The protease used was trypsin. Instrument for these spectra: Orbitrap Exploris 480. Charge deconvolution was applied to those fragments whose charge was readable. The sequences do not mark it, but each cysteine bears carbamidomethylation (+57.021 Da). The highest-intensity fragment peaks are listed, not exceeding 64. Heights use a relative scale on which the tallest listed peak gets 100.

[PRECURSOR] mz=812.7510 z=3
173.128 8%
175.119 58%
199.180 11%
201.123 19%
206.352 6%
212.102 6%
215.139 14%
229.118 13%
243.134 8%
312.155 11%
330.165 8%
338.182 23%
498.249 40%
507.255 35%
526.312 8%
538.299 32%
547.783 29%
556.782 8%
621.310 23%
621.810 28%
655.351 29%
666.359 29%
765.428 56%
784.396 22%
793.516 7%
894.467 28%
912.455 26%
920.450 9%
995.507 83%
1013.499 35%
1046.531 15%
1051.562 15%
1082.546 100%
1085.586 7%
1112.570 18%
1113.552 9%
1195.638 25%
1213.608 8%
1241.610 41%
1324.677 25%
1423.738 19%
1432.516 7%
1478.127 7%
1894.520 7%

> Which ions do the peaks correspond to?
y1 (175.119) | y2 (338.182) | y4 (538.299) | y5 (666.359) | y6 (765.428) | y7 (894.467) | y8 (995.507) | y9 (1082.546) | y10 (1195.638) | y11 (1324.677) | y12 (1423.738) | b4 (526.312) | b5 (655.351) | b6 (784.396) | b7 (912.455) | b8 (1013.499) | b8++ (507.255) | b9 (1112.570) | b9++ (556.782) | b10 (1241.610) | b10++ (621.310) | b8-H2O++ (498.249) | b9-H2O++ (547.783) | TV-CO internal (173.128) | TV internal (201.123) | LE-CO internal (215.139) | VE internal (229.118) | LE internal (243.134) | TVE-H2O internal (312.155) | TVE internal (330.165) | b10++ M+1 (621.810)

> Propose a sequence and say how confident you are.
RQQLEEQTVELSTEVQSLYR 0.99

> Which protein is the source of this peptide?
DNA repair protein RAD50 (RAD50, Q92878), residues 884 to 903.

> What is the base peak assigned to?
m/z 1082.546 is due to y9, that is, the last 9 residues (STEVQSLYR), charge 1+.

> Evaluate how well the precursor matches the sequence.
The theoretical value, m/z 812.7504, yields a relative error of +0.8 ppm.

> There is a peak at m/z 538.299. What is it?
The peak at m/z 538.299 belongs to y4, i.e. the last 4 residues (SLYR), charge 1+.